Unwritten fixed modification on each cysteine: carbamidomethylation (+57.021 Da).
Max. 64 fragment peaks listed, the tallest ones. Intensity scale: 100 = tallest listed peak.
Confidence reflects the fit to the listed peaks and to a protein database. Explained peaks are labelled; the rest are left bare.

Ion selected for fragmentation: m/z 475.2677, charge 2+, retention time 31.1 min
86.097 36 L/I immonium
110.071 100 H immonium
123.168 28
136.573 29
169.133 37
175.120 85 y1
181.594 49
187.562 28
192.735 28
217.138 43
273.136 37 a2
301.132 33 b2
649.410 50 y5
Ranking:
- HYIYVVR, likely

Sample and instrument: The sample material stems from Homo sapiens. Sample conditions: strain: HCCLM3; material: cells; treatment: ionizing irradiation; extract: CRTC2 pull-down, tryptic digest. Protein cleavage by trypsin. Instrument used: Orbitrap Eclipse. Fragmentation used: HCD.